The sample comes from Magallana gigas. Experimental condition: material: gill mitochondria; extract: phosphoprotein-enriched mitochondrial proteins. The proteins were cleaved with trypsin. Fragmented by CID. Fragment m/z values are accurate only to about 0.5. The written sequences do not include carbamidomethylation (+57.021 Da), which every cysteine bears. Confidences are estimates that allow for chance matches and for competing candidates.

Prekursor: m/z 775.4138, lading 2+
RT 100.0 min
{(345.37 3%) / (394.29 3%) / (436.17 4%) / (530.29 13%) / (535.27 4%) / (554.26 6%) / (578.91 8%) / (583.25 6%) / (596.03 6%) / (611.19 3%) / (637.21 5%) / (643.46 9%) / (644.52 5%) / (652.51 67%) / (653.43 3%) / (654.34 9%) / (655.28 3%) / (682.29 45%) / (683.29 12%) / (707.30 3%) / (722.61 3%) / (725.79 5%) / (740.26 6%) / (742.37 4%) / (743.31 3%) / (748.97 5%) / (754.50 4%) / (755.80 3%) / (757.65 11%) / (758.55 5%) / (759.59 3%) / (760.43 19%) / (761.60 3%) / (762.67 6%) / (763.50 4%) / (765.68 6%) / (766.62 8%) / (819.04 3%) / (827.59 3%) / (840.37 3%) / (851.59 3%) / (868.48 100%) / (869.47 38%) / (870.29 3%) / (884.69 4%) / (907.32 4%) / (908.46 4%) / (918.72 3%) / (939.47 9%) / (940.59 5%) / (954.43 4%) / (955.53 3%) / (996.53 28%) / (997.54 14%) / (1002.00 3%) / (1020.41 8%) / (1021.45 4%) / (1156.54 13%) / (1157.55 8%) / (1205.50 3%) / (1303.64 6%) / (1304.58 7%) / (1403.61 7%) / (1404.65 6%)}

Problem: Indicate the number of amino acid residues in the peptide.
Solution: Its length is 14 residues.

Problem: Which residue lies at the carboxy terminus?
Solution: K = lysine.

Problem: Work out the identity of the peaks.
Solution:
| m/z | ion |
|---|---|
| 530.29 | y5 |
| 643.46 | y6 +L |
| 868.48 | y8 +PQ |
| 939.47 | y9 +A |
| 996.53 | y10 +G |
| 1156.54 | y11 +C |
| 578.91 | y11^2 |
| 1303.64 | y12 +F |
| 652.51 | y12^2 |
| 725.79 | y13^2 +F |
| 394.29 | b3 +VFF |
| 554.26 | b4 +C |
| 611.19 | b5 +G |
| 682.29 | b6 +A |
| 907.32 | b8 +PQ |
| 1020.41 | b9 +L |
| 1205.50 | b11 +GQ |
| 1304.58 | b12 +V |
| 1403.61 | b13 +V |
| 583.25 | a5 |
| 654.34 | a6 |
| 683.29 | b6 13C |
| 869.47 | y8 13C |
| 940.59 | y9 13C |
| 997.54 | y10 13C |
| 1021.45 | b9 13C |
| 1157.55 | y11 13C |
| 1404.65 | b13 13C |

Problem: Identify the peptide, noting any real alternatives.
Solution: VFFCGAPQLGQVVK
Chance of being right: 0.99

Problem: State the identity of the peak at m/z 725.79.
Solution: Peak at m/z 725.79, assigned y13^2: the last 13 residues (FFCGAPQLGQVVK), charge 2+.

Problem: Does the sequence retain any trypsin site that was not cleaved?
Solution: No.

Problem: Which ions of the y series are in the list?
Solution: y5, y6, y8, y9, y10, y11, y12 and y13.

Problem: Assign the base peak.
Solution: m/z 868.48 represents y8, namely the last 8 residues (PQLGQVVK), charge 1+.